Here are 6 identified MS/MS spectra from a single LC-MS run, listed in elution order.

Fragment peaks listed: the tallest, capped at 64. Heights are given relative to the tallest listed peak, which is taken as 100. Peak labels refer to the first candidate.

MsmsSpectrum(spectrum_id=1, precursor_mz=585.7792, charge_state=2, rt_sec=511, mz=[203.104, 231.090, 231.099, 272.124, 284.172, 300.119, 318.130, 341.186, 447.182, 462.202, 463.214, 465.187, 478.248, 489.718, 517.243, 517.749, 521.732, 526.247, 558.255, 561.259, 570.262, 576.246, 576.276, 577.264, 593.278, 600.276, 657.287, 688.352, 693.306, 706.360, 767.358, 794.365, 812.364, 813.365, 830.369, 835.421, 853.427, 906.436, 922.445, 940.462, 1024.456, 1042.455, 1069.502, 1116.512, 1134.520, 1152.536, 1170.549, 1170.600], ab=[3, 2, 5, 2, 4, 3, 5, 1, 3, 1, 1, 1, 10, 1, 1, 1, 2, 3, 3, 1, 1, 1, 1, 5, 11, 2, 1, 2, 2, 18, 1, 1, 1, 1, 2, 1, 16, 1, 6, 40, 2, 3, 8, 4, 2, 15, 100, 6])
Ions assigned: 284.172 y2 | 478.248 y4 | 593.278 y5 | 706.360 y6 | 853.427 y7 | 940.462 y8 | 1069.502 y9 | 231.099 b2 | 318.130 b3 | 693.306 b6 | 830.369 b7 | 1024.456 b9 | 576.246 y5-NH3 | 688.352 y6-H2O | 835.421 y7-H2O | 922.445 y8-H2O | 526.247 y9-H2O++ | 300.119 b3-H2O | 447.182 b4-H2O | 812.364 b7-H2O | 203.104 a2 | 577.264 precursor-NH3++ | 1170.549 precursor | 463.214 internal SFLD
Top hit: TESFLDHGHK [0.99]
Modifications: none
Backbone bonds with an ion: 9 of 9
Taxon: Akkermansia muciniphila
Precursor neutral mass: 1169.544 Da

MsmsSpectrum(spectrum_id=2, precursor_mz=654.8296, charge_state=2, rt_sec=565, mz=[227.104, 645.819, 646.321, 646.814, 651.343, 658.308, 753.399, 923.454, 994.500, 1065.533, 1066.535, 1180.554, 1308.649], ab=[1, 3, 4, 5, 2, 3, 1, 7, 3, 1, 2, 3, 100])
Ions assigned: 651.343 y5 | 923.454 y8 | 994.500 y9 | 1065.533 y10 | 1180.554 y11 | 658.308 b7 | 227.104 b2-NH3 | 645.819 precursor-H2O++ | 646.321 precursor-NH3++ | 1308.649 precursor
Top hit: KDAAGNTYLEAR [0.90]
Modifications: none
Backbone bonds with an ion: 5 of 11
Taxon: Akkermansia muciniphila
Precursor neutral mass: 1307.645 Da

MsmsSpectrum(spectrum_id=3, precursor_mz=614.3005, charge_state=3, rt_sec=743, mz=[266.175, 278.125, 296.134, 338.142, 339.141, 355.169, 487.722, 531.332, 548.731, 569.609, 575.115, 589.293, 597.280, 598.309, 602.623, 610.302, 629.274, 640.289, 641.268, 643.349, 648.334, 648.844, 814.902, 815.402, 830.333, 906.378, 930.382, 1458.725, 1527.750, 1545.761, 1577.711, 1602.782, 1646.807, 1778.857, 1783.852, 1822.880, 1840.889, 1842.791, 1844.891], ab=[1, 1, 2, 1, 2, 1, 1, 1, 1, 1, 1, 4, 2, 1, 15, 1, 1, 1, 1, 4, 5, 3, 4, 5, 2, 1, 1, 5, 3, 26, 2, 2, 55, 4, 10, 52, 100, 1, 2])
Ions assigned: 531.332 y4 | 648.334 y11++ | 1458.725 y12 | 1545.761 y13 | 1646.807 y14 | 1783.852 y15 | 296.134 b3 | 643.349 y5-NH3 | 589.293 y10-NH3++ | 1527.750 y13-H2O | 814.902 y14-H2O++ | 815.402 y14-NH3++ | 278.125 b3-H2O | 830.333 b8-H2O | 1840.889 precursor
Top hit: GHTSYTSNYGLESLRR [0.90]
Modifications: none
Backbone bonds with an ion: 6 of 15
Taxon: Akkermansia muciniphila
Precursor neutral mass: 1839.880 Da

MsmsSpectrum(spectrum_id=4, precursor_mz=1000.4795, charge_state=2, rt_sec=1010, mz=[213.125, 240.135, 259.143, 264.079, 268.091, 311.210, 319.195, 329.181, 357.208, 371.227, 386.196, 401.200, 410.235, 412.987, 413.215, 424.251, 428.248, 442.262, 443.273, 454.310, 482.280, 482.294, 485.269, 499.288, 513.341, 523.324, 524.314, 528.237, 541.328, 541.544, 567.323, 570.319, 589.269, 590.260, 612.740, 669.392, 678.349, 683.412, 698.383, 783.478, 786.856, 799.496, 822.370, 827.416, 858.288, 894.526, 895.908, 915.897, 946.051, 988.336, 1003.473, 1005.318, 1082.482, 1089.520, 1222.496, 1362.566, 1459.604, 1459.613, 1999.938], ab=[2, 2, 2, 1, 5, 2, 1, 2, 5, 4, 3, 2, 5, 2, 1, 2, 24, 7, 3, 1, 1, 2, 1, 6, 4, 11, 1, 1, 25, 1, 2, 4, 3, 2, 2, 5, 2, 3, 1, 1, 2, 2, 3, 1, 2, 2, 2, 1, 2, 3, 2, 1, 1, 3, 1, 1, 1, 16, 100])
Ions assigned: 319.195 y3 | 678.349 y6 | 1362.566 y12 | 1459.613 y13 | 786.856 y14++ | 822.370 y15++ | 357.208 b4 | 428.248 b5 | 541.328 b6 | 240.135 b3-H2O | 410.235 b5-H2O | 523.324 b6-H2O | 513.341 a6 | 1999.938 precursor | 329.181 internal ASVA | 371.227 internal SVAI
Top hit: VASVAIPDMGEHDVMETAK [0.90]
Modifications: none
Backbone bonds with an ion: 6 of 18
Taxon: Akkermansia muciniphila
Precursor neutral mass: 1998.944 Da

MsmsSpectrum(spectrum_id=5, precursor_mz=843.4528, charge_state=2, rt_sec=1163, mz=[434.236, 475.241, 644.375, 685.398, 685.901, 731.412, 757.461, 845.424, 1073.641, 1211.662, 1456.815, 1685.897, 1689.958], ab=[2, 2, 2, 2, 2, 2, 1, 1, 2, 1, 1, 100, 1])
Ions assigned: 434.236 y3 | 644.375 y5 | 757.461 y6 | 1211.662 y10 | 731.412 y12++ | 475.241 b4 | 1685.897 precursor
Top hit: HSLHPDIEIPITWK [0.90]
Modifications: none
Backbone bonds with an ion: 5 of 13
Taxon: Akkermansia muciniphila
Precursor neutral mass: 1684.891 Da

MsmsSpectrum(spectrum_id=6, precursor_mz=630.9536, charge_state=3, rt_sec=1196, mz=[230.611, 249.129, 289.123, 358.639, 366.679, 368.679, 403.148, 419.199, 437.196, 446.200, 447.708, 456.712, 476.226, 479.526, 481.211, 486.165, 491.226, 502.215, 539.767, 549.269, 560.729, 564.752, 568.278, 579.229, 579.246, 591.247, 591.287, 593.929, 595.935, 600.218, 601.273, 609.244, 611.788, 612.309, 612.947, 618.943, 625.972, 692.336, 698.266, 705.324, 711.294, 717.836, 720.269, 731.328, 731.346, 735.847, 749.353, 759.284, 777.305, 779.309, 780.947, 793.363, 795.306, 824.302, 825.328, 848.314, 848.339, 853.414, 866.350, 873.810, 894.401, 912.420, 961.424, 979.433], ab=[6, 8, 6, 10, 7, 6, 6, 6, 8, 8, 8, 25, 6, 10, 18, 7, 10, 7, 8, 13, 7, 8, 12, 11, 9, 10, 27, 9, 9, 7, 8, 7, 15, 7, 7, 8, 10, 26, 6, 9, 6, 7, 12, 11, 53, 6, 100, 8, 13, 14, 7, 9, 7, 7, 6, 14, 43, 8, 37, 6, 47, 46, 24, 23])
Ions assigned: 591.287 y4 | 692.336 y5 | 749.353 y6 | 912.420 y7 | 456.712 y7++ | 403.148 b4 | 795.306 b8 | 866.350 b9 | 979.433 b10 | 731.346 y6-H2O | 894.401 y7-H2O | 447.708 y7-H2O++ | 539.767 y9-H2O++ | 568.278 y10-H2O++ | 611.788 y11-H2O++ | 735.847 y13-H2O++ | 793.363 y14-H2O++ | 777.305 b8-H2O | 848.339 b9-H2O | 961.424 b10-H2O | 446.200 internal GTWT
Top hit: ADTDTFSGALYGTWTER [0.90]
Modifications: none
Backbone bonds with an ion: 7 of 16
Taxon: Akkermansia muciniphila
Precursor neutral mass: 1889.839 Da

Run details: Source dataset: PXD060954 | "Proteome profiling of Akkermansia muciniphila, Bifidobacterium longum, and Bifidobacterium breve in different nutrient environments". Taxon: Akkermansia muciniphila ATCC BAA-835. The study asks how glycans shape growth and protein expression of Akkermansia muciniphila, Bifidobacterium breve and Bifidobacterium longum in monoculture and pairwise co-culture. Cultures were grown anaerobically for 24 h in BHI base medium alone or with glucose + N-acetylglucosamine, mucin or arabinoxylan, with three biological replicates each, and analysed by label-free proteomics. Sample conditions: strain: ATCC BAA-835; treatment: monoculture; medium: BHI base medium; material: cell pellet; time: 24 h. Proteins were proteolysed with trypsin. Mass spectrometer: timsTOF Pro.